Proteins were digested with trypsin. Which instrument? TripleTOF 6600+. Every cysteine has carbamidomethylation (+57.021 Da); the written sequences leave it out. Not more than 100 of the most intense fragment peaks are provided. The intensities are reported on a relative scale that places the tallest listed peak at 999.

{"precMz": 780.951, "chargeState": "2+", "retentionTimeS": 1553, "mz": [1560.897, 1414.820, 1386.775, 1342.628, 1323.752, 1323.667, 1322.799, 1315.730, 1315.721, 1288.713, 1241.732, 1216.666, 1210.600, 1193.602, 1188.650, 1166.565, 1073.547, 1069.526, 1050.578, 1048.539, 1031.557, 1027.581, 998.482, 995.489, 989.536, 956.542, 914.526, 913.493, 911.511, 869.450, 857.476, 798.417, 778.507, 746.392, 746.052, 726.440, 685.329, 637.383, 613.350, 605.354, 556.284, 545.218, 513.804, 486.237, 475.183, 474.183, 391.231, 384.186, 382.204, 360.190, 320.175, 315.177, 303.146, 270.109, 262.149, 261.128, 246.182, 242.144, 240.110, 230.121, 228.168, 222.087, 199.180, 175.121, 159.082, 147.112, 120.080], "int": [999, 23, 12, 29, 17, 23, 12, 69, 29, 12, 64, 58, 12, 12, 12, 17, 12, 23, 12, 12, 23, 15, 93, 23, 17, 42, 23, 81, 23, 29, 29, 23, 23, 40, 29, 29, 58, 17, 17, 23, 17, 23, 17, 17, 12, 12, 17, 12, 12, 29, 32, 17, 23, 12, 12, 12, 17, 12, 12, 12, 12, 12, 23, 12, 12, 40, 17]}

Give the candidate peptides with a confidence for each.
YRPPVLMVPYVVK [99%]

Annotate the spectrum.
147.11: y1
246.18: y2
303.15: b2-NH3
320.18: b2
605.35: y5
613.35: b5
726.44: b6
857.48: b7
956.54: b8
1216.67: b10
1241.73: y11
1315.72: b11
1560.90: precursor

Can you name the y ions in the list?
y1, y2, y5 and y11.

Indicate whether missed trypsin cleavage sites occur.
No site was missed.

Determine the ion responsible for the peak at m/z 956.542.
Ion b8 is the peak at m/z 956.542: the first 8 residues (YRPPVLMV), charge 1+.